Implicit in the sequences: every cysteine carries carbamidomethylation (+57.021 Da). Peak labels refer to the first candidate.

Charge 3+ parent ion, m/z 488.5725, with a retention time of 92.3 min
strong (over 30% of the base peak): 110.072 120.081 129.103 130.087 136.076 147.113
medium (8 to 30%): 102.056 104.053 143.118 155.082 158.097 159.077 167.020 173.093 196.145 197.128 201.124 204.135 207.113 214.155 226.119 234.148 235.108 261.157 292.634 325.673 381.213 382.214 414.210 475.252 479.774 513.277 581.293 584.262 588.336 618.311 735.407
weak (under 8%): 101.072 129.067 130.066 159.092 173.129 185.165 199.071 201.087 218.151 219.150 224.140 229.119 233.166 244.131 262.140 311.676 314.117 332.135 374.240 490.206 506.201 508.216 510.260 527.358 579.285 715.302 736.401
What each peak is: 147.113 (y1), 261.157 (y2), 374.240 (y3), 618.311 (y5), 201.087 (b2), 129.103 (y1-H2O), 130.087 (y1-NH3), 244.131 (y2-NH3), 314.117 (b3-H2O), 584.262 (b5-H2O), 292.634 (b5-H2O^2), 715.302 (b6-H2O), 102.056 (a1), 173.093 (a2), 104.053 (imm M)
Rank 1: EAMNRMIDELNK - 0.90
Elemental formula: C59H102N18O21S2; Calculated monoisotopic mass: 1462.6908 Da; Explained intensity: 34%; Bonds covered: 5 of 11; Protein: Ankycorbin (RAI14, Q9P0K7); Position in protein: 632-643; Species: Homo sapiens; Observed mass: 1462.696 Da; Stretches of unproven order: E1-A2, M3-I7, D8-E9

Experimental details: organism=Homo sapiens. Proteomic profiling of purified human hepatocytes and the HepG2 hepatoma cell line. Runs appear to include lysate (L) and trypsin-digest (T) preparations across several sample batches. Conditions of this sample: method: Q Exactive, LC-MS/MS. Peptides were produced with trypsin as the protease. Tandem mass spectra were obtained by HCD.